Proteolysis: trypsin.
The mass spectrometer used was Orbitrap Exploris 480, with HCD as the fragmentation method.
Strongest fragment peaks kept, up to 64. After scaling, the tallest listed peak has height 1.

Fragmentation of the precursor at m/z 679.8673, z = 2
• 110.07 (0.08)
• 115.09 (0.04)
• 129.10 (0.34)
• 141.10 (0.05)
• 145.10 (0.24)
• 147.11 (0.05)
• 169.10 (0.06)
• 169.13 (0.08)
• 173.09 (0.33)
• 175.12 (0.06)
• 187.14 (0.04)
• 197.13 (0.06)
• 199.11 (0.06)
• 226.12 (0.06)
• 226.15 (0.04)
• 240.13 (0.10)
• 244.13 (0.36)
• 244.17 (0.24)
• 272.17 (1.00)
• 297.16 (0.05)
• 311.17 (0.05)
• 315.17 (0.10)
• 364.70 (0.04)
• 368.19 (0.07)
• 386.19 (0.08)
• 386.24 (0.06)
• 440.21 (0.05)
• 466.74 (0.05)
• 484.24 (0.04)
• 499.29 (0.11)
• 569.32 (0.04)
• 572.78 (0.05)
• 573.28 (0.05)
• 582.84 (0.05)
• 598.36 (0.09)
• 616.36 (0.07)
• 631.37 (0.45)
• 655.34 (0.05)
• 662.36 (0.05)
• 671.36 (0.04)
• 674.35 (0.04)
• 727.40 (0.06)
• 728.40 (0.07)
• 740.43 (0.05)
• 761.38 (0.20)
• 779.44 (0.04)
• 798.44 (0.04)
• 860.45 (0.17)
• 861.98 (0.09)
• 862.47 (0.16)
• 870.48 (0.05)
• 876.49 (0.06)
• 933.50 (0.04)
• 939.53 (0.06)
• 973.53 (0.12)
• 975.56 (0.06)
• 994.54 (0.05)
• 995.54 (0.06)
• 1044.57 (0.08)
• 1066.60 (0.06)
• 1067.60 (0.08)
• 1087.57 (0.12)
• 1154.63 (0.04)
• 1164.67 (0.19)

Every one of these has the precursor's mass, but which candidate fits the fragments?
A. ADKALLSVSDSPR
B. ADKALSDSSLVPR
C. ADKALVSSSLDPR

C.

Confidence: 99%
Explained peaks: y1 175.12, y2 272.17, b3-H2O 297.16, b3 315.17, b4-H2O 368.19, b5 499.29, b6 598.36, precursor-NH3²⁺ 671.36, y6 674.35, y7 761.38, y8 860.45, y9 973.53, y10 1044.57, b11 1087.57